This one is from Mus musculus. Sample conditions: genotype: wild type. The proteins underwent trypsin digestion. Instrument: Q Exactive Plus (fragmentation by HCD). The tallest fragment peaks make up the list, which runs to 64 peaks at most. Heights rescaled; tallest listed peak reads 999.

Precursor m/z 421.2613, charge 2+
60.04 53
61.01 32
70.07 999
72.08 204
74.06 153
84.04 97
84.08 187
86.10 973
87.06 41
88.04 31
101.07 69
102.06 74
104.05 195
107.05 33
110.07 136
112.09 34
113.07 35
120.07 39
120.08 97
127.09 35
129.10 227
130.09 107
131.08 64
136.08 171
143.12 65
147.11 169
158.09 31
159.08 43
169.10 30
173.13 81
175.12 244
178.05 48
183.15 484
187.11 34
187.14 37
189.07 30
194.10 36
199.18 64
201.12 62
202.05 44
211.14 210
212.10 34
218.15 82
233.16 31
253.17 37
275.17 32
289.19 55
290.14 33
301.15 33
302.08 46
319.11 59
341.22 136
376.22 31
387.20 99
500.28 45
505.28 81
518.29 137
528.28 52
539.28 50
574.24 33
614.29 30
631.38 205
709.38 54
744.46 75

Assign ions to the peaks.
147.11 (y1 +K) | 218.15 (y2 +A) | 289.19 (y3 +A) | 518.29 (y6 +GTA) | 631.38 (y7 +L) | 744.46 (y8 +L) | 211.14 (b2 +PL) | 129.10 (y1-H2O) | 130.09 (y1-NH3) | 201.12 (y2-NH3) | 500.28 (y6-H2O) | 183.15 (a2) | 131.08 (internal GT-CO) | 159.08 (internal GT) | 301.15 (internal GTAA) | 70.07 (Imm-P) | 74.06 (Imm-T) | 84.08 (Imm-K-NH3) | 86.10 (Imm-L/I)

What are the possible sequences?
PLLGTAAAK (firm)

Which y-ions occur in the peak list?
y1, y2, y3, y6, y7 and y8.

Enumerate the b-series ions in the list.
b2.

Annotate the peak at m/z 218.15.
m/z 218.15, ion y2, the last 2 residues (AK), charge 1+.

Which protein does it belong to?
RIKEN cDNA D430041D05 gene (D430041D05Rik, A0A2R8VKG2), residues 1390 to 1398; number of other genes with the same peptide: 1.